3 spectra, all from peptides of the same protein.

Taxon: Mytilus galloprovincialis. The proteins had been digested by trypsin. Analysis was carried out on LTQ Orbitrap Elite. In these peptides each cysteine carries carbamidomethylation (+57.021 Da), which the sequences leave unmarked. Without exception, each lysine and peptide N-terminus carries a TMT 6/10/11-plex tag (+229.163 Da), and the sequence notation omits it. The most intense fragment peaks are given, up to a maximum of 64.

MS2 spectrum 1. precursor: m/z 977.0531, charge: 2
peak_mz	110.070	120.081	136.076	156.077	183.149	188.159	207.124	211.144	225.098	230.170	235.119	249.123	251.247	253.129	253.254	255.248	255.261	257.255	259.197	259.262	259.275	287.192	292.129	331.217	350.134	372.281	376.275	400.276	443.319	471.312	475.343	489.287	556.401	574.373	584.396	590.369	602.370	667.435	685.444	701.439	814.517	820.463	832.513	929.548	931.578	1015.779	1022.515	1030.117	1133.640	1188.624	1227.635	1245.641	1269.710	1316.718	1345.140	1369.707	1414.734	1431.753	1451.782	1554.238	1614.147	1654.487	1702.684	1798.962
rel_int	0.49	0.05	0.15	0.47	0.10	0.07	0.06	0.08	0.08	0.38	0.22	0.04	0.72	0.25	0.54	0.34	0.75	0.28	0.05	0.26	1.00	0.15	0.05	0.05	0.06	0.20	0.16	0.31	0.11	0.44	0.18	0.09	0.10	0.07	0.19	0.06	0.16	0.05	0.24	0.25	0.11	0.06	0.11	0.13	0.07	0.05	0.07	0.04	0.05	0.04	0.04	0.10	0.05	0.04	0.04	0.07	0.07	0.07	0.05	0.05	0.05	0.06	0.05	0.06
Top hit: GLAITFVSDETDVK
Match probability: 99%
Annotation:
immonium F: 120.08
intact tag: 230.17
a1: 259.20
b1: 287.19
a2: 372.28
y1: 376.28
b2: 400.28
a3: 443.32
b3: 471.31
y2: 475.34
a4: 556.40
b4: 584.40
y3: 590.37
b5-H2O: 667.44
b5: 685.44
y5: 820.46
b6: 832.51
b7: 931.58
y7: 1022.52
b9: 1133.64
y10: 1369.71

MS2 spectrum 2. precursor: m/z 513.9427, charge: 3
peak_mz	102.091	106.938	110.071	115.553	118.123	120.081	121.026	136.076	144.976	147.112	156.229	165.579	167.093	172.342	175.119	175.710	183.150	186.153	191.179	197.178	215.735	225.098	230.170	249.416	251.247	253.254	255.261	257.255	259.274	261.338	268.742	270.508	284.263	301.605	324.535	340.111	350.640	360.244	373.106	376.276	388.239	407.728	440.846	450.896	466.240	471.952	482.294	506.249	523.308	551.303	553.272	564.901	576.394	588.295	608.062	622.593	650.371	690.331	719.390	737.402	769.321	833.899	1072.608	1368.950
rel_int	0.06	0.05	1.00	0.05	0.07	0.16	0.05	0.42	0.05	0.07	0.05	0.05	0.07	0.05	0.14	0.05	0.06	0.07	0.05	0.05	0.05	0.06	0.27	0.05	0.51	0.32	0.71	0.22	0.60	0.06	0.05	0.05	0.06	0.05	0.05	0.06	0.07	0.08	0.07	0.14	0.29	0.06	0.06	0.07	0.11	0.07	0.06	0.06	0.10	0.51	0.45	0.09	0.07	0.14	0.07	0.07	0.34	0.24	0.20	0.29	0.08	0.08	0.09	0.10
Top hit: GTYVSIHSSGFR
Match probability: 99%
Annotation:
immonium H: 110.07
immonium F: 120.08
immonium Y: 136.08
y1: 175.12
internal-HS: 225.10
intact tag: 230.17
a2: 360.24
b2: 388.24
y4: 466.24
a3: 523.31
b3: 551.30
y5: 553.27
b4: 650.37
y6: 690.33
b5-H2O: 719.39
b5: 737.40

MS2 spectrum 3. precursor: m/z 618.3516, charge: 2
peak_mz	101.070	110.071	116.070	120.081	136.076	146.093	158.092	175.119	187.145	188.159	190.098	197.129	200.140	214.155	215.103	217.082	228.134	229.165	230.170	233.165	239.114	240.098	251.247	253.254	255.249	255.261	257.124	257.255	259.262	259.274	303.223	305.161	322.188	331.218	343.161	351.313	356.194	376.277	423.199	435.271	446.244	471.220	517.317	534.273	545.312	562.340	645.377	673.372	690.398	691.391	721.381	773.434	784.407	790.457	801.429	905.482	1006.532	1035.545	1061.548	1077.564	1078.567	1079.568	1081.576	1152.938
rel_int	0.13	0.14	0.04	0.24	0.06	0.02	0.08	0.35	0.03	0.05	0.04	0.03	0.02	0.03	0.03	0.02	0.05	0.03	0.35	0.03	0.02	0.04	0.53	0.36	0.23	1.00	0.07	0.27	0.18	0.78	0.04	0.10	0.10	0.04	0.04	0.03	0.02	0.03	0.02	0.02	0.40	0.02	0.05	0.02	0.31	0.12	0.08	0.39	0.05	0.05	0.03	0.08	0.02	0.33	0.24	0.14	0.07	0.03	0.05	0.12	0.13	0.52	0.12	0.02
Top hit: TDVQQIFR
Match probability: 99%
Annotation:
immonium Q: 101.07
immonium F: 120.08
y1-NH3: 158.09
y1: 175.12
intact tag: 230.17
a1: 303.22
y2-NH3: 305.16
y2: 322.19
b1: 331.22
internal-DVQ: 343.16
internal-VQQ: 356.19
y3: 435.27
b2: 446.24
internal-DVQQ: 471.22
a3: 517.32
b3: 545.31
a4: 645.38
b4: 673.37
y5: 691.39
y6-NH3: 773.43
b5-NH3: 784.41
y6: 790.46
b5: 801.43
y7: 905.48

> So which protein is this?
RNA helicase (MGAL_10B028600, A0A8B6HFM6).

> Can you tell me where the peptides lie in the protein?
GTYVSIHSSGFR (65-76), TDVQQIFR (237-244), GLAITFVSDETDVK (413-426).

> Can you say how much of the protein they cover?
The protein has 455 residues and they cover 34 of them (7%).